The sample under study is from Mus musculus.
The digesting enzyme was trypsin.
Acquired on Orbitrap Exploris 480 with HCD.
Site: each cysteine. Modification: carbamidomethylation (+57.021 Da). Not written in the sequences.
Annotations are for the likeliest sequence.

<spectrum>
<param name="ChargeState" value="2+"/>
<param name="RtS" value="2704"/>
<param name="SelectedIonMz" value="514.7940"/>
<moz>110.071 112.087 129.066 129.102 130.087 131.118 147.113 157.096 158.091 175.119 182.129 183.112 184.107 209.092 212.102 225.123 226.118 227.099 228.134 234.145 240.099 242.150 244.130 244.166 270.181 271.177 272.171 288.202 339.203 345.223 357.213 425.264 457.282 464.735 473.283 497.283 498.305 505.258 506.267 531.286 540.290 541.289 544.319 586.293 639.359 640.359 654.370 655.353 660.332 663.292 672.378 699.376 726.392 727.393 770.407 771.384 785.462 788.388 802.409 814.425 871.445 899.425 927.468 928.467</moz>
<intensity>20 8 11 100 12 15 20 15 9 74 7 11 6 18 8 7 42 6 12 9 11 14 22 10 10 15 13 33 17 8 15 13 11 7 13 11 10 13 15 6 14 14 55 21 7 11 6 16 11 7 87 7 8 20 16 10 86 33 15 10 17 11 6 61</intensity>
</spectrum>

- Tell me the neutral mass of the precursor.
  In daltons, 1027.573, from (m/z − 1.00728) × 2.

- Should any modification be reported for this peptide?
  None.

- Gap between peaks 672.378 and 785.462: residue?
  Gap 113.084: leucine or isoleucine (L/I), residue mass 113.084.

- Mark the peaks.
  y1 (175.119), y2 (288.202), y3 (345.223), y4 (473.283), y5 (544.319), y6 (672.378), y7 (785.462), y8++ (457.282), b2 (244.130), b3 (357.213), y1-NH3 (158.091), y2-NH3 (271.177), y6-NH3 (655.353), b2-H2O (226.118), b2-NH3 (227.099), b3-H2O (339.203), int LQ (242.150), imm. R-NH3 (112.087)

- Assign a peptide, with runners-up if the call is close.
  DKLQAQGIR (confident, 99%)

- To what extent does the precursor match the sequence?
  Error -3.9 ppm vs. calculated m/z 514.7960.

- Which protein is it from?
  Uridine 5'-monophosphate synthase (Umps, P13439), residues 161 to 169.

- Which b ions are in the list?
  b2 and b3.